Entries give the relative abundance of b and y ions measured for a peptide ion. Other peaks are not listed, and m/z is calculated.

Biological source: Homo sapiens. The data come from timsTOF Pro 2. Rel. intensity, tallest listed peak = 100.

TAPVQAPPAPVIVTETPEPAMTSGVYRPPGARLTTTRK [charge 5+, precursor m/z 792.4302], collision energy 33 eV
369.213 51 b4
497.272 37 b5
568.309 80 b6
665.362 100 b7
833.452 44 b9
930.504 44 b10
996.544 61 y18(2+)
1029.573 35 b11
1142.657 66 b12
1241.725 47 b13

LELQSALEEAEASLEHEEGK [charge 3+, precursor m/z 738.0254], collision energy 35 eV
243.134 44 b2
356.218 55 b3
462.219 27 y4
464.722 39 y8(2+)
484.277 29 b4
500.241 38 y9(2+)
571.309 17 b5
599.278 28 y5
600.281 37 y11(2+)
664.802 30 y12(2+)
728.321 25 y6
729.323 56 y13(2+)
755.430 24 b7
785.865 27 y14(2+)
821.384 30 y15(2+)
841.405 14 y7
864.900 90 y16(2+)
884.472 24 b8
928.437 47 y8
928.929 44 y17(2+)
985.471 100 y18(2+)
999.474 21 y9
1013.515 9 b9
1049.992 32 y19(2+)
1084.552 8 b10
1128.517 27 y10
1199.554 41 y11
1213.595 19 b11
1328.596 12 y12
1457.639 13 y13

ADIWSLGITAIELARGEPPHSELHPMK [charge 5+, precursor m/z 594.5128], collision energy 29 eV
300.155 65 b3
375.206 44 y3
586.798 100 y10(2+)
686.351 61 b6
743.372 28 b7
754.392 61 y6
805.949 57 b15(2+)
841.424 50 y7
914.462 87 y16(2+)
1057.047 56 y19(2+)
1113.589 33 y20(2+)
1142.099 64 y21(2+)
1172.588 37 y10

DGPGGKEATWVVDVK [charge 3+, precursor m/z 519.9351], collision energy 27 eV
246.181 48 y2
280.176 93 y5(2+)
321.148 75 b7(2+)
327.130 41 b4
361.208 59 y3
373.216 65 y6(2+)
423.740 82 y7(2+)
460.277 82 y4
512.246 29 b6
559.345 82 y5
587.827 89 y10(2+)
616.338 78 y11(2+)
641.289 41 b7
644.848 61 y12(2+)
693.375 76 y13(2+)
712.326 81 b8
745.424 72 y6
813.374 38 b9
846.472 100 y7
917.509 28 y8
999.453 42 b10
1046.552 32 y9

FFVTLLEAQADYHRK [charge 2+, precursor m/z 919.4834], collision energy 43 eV
295.144 30 b2
440.273 39 y3
495.260 33 b4
603.336 55 y4
789.400 44 y6
850.471 24 b7
917.459 69 y7
921.508 100 b8
988.496 49 y8
1117.538 45 y9
1230.623 23 y10
1235.631 22 b11

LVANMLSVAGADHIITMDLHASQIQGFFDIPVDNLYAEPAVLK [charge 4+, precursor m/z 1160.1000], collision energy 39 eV
260.197 34 y2
359.265 18 y3
527.355 45 y5
559.316 27 y10(2+)
642.364 12 b6
656.398 56 y6
714.890 100 y13(2+)
727.435 54 y7
729.396 25 b7
771.432 29 y14(2+)
828.465 36 b8
890.498 36 y8
902.480 16 y16(2+)
1003.582 17 y9
1068.554 16 y19(2+)
1117.625 11 y10
1189.126 32 y21(2+)
1195.104 39 b23(2+)
1232.642 20 y22(2+)
1232.652 28 y11
1251.646 27 b24(2+)
1315.675 15 b25(2+)
1331.721 11 y12
1344.186 26 b26(2+)
1417.720 16 b27(2+)
1428.773 10 y13
1491.254 19 b28(2+)
1548.768 22 b29(2+)
1605.310 58 b30(2+)
1606.862 30 b16
1656.884 13 y15